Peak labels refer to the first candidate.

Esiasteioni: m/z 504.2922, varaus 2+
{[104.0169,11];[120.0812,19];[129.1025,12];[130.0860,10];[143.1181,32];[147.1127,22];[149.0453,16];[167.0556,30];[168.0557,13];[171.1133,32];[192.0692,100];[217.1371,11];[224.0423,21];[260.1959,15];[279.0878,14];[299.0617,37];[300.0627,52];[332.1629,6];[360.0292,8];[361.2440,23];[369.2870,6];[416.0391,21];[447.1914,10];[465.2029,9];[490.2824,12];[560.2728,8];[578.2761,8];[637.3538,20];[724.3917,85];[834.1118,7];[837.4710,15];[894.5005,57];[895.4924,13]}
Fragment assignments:
m/z 147.1127: y1 +K
m/z 260.1959: y2 +I
m/z 361.2440: y3 +T
m/z 490.2824: y4 +E
m/z 637.3538: y5 +F
m/z 724.3917: y6 +S
m/z 837.4710: y7 +I
m/z 894.5005: y8 +G
m/z 171.1133: b2 +LG
m/z 129.1025: y1-H2O
m/z 130.0860: y1-NH3
m/z 143.1181: a2
m/z 120.0812: imm. F
Possible sequences:
#1 LGISFETIK - 99%
PTMs: none; Theoretical neutral mass: 1006.5699 Da; Bonds covered: 8 of 8; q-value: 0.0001; Protein match: Putative signal peptide peptidase SppA (sppA, O34525); Residues: 186-194; Taxon: Bacillus subtilis; Precursor neutral mass: 1006.570 Da

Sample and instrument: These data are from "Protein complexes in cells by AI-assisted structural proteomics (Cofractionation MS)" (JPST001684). Origin (species): Bacillus subtilis subsp. subtilis str. 168. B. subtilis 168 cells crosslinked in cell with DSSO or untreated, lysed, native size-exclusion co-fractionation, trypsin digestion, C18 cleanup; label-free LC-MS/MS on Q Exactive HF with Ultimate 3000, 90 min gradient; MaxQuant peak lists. Experimental condition: strain: 168. Digestion protease: trypsin.